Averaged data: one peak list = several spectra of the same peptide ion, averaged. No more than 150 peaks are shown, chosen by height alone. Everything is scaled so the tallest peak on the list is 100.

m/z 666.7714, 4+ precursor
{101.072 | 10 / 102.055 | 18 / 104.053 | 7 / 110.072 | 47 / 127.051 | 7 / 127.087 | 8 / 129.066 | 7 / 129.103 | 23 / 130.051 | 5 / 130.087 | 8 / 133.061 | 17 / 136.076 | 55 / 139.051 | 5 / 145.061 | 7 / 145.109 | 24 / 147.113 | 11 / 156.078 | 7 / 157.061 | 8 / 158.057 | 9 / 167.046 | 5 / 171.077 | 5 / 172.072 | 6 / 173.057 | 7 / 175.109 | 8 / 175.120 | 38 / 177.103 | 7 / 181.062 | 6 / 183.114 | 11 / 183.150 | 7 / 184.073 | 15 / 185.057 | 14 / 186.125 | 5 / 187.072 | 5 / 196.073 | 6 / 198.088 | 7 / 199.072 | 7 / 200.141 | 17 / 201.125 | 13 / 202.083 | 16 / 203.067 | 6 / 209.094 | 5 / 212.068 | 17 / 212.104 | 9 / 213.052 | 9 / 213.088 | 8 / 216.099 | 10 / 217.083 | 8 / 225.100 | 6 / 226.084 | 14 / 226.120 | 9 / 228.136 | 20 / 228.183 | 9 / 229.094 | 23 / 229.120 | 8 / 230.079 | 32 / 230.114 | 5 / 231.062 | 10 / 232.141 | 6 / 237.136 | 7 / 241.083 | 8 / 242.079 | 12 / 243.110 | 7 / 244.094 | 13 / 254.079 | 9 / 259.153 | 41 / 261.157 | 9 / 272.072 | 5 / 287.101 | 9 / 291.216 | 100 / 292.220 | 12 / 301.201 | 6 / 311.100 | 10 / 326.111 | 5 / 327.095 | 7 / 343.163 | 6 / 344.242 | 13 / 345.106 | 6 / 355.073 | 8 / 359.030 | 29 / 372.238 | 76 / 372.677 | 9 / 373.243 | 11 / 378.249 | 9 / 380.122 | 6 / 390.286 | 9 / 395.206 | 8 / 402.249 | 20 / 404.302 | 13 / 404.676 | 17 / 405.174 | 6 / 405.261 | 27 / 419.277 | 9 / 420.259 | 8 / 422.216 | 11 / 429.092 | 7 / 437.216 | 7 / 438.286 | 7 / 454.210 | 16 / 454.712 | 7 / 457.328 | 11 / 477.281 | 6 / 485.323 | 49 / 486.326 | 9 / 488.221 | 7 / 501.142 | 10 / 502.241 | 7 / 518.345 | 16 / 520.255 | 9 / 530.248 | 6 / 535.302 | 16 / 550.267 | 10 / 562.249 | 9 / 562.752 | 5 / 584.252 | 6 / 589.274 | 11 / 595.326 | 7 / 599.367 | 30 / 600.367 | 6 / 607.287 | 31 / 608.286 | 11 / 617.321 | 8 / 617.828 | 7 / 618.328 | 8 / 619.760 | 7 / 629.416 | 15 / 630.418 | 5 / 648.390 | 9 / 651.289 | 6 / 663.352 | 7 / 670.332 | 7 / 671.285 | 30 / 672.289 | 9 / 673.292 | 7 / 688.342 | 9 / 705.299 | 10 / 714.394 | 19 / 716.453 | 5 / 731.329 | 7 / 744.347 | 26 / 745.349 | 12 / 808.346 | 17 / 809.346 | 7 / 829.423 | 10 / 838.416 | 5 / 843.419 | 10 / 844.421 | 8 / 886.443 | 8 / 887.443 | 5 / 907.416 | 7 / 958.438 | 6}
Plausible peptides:
1. (itraq4)-NILNDDGSS(ph)DGNDTDVHSM(ox)FDR (50%)
2. (itraq4)-NILNDDGS(ph)SDGNDTDVHSM(ox)FDR (45%)
Matched peaks, assuming the first: y1 = 175.120, y3 = 437.216, y4 = 584.252, y5 = 671.285, y6 = 808.346, y6 2+ = 404.676, y7 = 907.416, y7 2+ = 454.210, y9 2+ = 562.249, y10 2+ = 619.760, y12 2+ = 705.299, b1 = 259.153, b2 = 372.238, b3 = 485.323, b4 = 599.367, b5 = 714.394, b6 = 829.423, b7 = 886.443, y4-CH4SO = 520.255, y5-CH4SO = 607.287, y6-CH4SO = 744.347, y6-CH4SO 2+ = 372.677, y7-CH4SO = 843.419, y7-CH4SO 2+ = 422.216, y8-CH4SO = 958.438, y9-CH4SO 2+ = 530.248, y12-CH4SO 2+ = 673.292, a2 = 344.242, a3 = 457.328, internal DGN = 287.101, internal LND = 343.163, internal NDD = 345.106, imm(M) = 104.053, imm(H) = 110.072, intact tag = 145.109, b2 isotope = 373.243, y6 2+ isotope = 405.174, y7 2+ isotope = 454.712, b3 isotope = 486.326, y9 2+ isotope = 562.752, b4 isotope = 600.367, y5-CH4SO isotope = 608.286, y5 isotope = 672.289, y6-CH4SO isotope = 745.349, y6 isotope = 809.346, y7-CH4SO isotope = 844.421, b7 isotope = 887.443

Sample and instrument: Species of origin: Plasmodium falciparum. Spectra were acquired by HCD fragmentation.